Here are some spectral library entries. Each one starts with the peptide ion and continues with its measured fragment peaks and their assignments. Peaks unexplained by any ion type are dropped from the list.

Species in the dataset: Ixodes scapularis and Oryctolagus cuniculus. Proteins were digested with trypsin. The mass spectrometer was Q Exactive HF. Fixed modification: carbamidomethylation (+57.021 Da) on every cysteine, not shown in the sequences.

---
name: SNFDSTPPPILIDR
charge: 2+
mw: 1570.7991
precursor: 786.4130
mz: [920.564, 202.084, 823.513, 120.082, 175.120, 726.458, 1021.615, 464.179, 1108.651, 460.784, 447.154, 349.154, 263.103, 332.126, 185.057, 1223.672, 516.316, 412.259, 902.562, 262.119]
RelativeIntensity: [100, 39, 15, 15, 12, 12, 10, 9, 8, 8, 7, 7, 7, 6, 6, 6, 5, 5, 4, 4]
annotation: ["y8", "b2", "y7", "F immonium", "y1", "y6", "y9", "b4", "y10", "y8^2", "b4-NH3", "b3", "internal-FD", "b3-NH3", "b2-NH3", "y11", "y4", "y7^2", "y8-H2O", "internal-NF"]
Match probability: 0.99

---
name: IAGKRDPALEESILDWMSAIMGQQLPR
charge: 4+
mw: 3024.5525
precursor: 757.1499
mz: [698.398, 829.444, 804.939, 272.174, 641.377, 942.518, 1100.594, 897.985, 690.880, 1042.531, 385.258, 747.415, 681.368, 998.518, 513.322, 634.341, 963.503, 1013.574]
RelativeIntensity: [100, 66, 60, 52, 25, 22, 20, 19, 15, 15, 15, 8, 8, 8, 7, 7, 7, 6]
annotation: ["y6", "y7", "b15^2", "y2", "b6", "y8", "y10", "b16^2", "b13^2", "b19^2", "y3", "b14^2", "y6-NH3", "b18-NH3^2", "y4", "b12^2", "b17^2", "y9"]
Match probability: 0.99

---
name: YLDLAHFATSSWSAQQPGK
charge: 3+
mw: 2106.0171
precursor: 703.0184
mz: [301.189, 715.379, 159.093, 249.161, 628.348, 412.222, 901.463, 557.309, 204.136, 540.284, 392.183, 411.238, 147.114, 1188.582, 277.157, 1032.528, 713.369, 860.435, 283.178]
RelativeIntensity: [100, 72, 59, 50, 30, 19, 17, 15, 14, 14, 12, 12, 12, 11, 11, 10, 10, 10, 9]
annotation: ["y3", "y7", "W immonium", "a2", "y6", "y4-NH3", "y8", "y5", "y2", "y5-NH3", "b3", "y4-H2O", "y1", "b11-H2O", "b2", "b9", "b6", "b7", "y3-H2O"]
Match probability: 0.99

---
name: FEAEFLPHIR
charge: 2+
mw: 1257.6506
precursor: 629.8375
mz: [120.082, 522.318, 249.125, 277.120, 348.158, 782.473, 175.120, 982.555, 110.072, 635.405, 102.056, 201.089, 911.513]
RelativeIntensity: [100, 55, 45, 40, 17, 16, 16, 13, 13, 13, 9, 8, 5]
annotation: ["F immonium", "y4", "a2", "b2", "b3", "y6", "y1", "y8", "H immonium", "y5", "E immonium", "internal-EA", "y7"]
Match probability: 0.99

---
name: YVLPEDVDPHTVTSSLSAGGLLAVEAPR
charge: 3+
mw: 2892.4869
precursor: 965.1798
mz: [982.569, 235.145, 263.141, 642.362, 755.447, 556.228, 1140.647, 571.324, 343.210, 1053.620, 1259.651, 982.040, 472.254, 272.174, 342.131, 1528.849, 235.121, 868.531, 973.526, 1340.755]
RelativeIntensity: [100, 81, 77, 63, 56, 52, 47, 36, 34, 27, 25, 25, 23, 20, 17, 17, 14, 9, 8, 8]
annotation: ["y10", "a2", "b2", "y6", "y7", "internal-PEDVD", "y12", "y5", "y3", "y11", "y25^2", "y20^2", "y4", "y2", "internal-PED", "y16", "internal-PH", "y8", "y20-NH3^2", "y14"]
Match probability: 0.99

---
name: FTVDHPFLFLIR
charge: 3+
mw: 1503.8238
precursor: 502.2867
mz: [120.082, 905.567, 110.072, 221.130, 808.513, 175.120, 253.095, 548.360, 661.446, 352.164, 679.890, 679.391, 225.099, 217.134, 521.818, 249.126, 401.290, 453.286, 245.130, 235.120, 199.182, 261.161, 227.177]
RelativeIntensity: [100, 53, 23, 20, 13, 11, 10, 10, 10, 10, 7, 7, 6, 6, 6, 5, 5, 5, 4, 4, 4, 4, 3]
annotation: ["F immonium", "y7", "H immonium", "a2", "y6", "y1", "internal-DH", "y4", "y5", "internal-VDH", "y11^2 iso1", "y11^2", "internal-DH-CO", "internal-PF-CO", "y8^2", "b2", "y3", "y7^2", "internal-PF", "internal-HP", "internal-LI-CO", "internal-FL", "internal-LI"]
Match probability: 0.99